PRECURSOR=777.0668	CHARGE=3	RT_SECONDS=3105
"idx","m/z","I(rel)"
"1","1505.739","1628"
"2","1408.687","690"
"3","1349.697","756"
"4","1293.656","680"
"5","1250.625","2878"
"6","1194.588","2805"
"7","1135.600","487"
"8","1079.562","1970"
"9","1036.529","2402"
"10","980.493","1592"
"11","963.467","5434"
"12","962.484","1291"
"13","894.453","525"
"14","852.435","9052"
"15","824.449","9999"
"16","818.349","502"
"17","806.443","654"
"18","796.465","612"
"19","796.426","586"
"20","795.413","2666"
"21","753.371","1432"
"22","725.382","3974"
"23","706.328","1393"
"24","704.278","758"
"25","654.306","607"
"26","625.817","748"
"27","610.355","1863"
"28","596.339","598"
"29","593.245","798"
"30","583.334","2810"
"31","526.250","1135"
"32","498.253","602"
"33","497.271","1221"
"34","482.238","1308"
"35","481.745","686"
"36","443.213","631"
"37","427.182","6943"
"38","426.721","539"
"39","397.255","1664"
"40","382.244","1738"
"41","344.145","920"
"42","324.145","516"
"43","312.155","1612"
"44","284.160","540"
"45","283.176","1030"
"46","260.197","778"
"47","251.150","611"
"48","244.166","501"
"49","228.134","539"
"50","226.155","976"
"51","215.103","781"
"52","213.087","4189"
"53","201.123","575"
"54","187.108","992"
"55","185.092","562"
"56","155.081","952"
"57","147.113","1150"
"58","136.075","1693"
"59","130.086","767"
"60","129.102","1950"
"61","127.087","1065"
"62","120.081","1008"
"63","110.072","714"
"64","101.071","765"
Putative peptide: GPKVDIDVPDVDVQGPDWHLK 99%
Calculated monoisotopic mass: 2328.1750 Da
Intensity explained: 90%
Cleavages seen: 18 of 20
Source protein: Neuroblast differentiation-associated protein AHNAK (AHNAK, Q09666)
Taxon: Homo sapiens
Precursor neutral mass: 2328.179 Da
Stretches of unproven order: G1-P2, P16-D17
Assigned peaks: immonium Q = 101.071; immonium H = 110.072; a2 = 127.087; y1-H2O = 129.102; y1-NH3 = 130.086; y1 = 147.113; b2 = 155.081; internal PD-CO = 185.092; internal VD-CO = 187.108; internal PD = 213.087; internal VD = 215.103; internal PK = 226.155; internal VQ = 228.134; internal HL = 251.150; y2 = 260.197; b3 = 283.176; internal DVP = 312.155; internal WH = 324.145; internal DID = 344.145; b4 = 382.244; y3 = 397.255; y7²⁺ = 426.721; internal DVPD = 427.182; internal VDID = 443.213; y8-H2O²⁺ = 481.745; y8-NH3²⁺ = 482.238; b5 = 497.271; internal PDVDV = 526.250; y4 = 583.334; b6 = 610.355; b12²⁺ = 625.817; internal PDVDVQ = 654.306; b7 = 725.382; y13²⁺ = 753.371; y6 = 795.413; b8-H2O = 806.443; b8 = 824.449; y7 = 852.435; y8-H2O = 962.484; y8-NH3 = 963.467; y8 = 980.493; b10 = 1036.529; y9 = 1079.562; b11 = 1135.600; y10 = 1194.588; b12 = 1250.625; y11 = 1293.656; b13 = 1349.697; y12 = 1408.687; y13 = 1505.739

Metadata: The sample was taken from Homo sapiens. Protease used: trypsin. The instrument in this experiment was Q Exactive; ions were fragmented by HCD.